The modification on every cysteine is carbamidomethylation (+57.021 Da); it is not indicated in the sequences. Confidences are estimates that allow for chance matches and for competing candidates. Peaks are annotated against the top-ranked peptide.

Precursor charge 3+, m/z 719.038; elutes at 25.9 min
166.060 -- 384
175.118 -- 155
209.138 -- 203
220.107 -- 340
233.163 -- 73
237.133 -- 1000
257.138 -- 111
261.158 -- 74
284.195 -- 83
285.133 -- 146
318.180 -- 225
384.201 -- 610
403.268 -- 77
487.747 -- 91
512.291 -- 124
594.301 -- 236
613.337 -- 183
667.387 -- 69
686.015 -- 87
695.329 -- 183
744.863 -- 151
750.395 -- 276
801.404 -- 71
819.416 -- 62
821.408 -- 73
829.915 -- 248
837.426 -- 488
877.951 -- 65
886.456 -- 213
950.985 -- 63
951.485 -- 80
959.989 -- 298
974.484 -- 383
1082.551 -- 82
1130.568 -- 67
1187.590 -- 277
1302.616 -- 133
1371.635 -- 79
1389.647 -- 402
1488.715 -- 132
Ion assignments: y_1 at 175.118 | a_2 at 209.138 | int(FL-CO) at 233.163 | b_2 at 237.133 | int(HF-CO) at 257.138 | int(FL) at 261.158 | int(LGL) at 284.195 | int(HF) at 285.133 | int(FLG) at 318.180 | b_3 at 384.201 | y_8++ at 487.747 | y_4 at 512.291 | y_11++ at 594.301 | y_5 at 613.337 | b_6 at 667.387 | y_19+++ at 686.015 | y_13++ at 695.329 | y_14++ at 744.863 | y_6 at 750.395 | y_15++ at 801.404 | y_7-H2O at 819.416 | y_16-NH3++ at 821.408 | y_16++ at 829.915 | y_7 at 837.426 | y_17-NH3++ at 877.951 | y_17++ at 886.456 | y_18-H2O++ at 950.985 | y_18-NH3++ at 951.485 | y_18++ at 959.989 | y_8 at 974.484 | b_11 at 1082.551 | y_10 at 1130.568 | y_11 at 1187.590 | y_12 at 1302.616 | y_13-H2O at 1371.635 | y_13 at 1389.647 | y_14 at 1488.715
Ranked matches:
#1 VHFLGLVSDGGVHSHTSHLR (confidence 99%)
Theoretical neutral mass: 2154.1083 Da
Explained intensity: 90%
Protein: 2,3-bisphosphoglycerate-independent phosphoglycerate mutase (gpmI, A5FJ26)
Location: 110-129
Species: Flavobacterium johnsoniae

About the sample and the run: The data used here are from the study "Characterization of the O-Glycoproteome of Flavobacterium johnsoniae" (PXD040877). Sampled organism(s): Flavobacterium johnsoniae UW101. Sample details: strain: UW101; material: soluble fraction; extract: SDS-PAGE gel bands, trypsin digest. Enzyme used for proteolysis: trypsin. The instrument in this experiment was Orbitrap Fusion Lumos.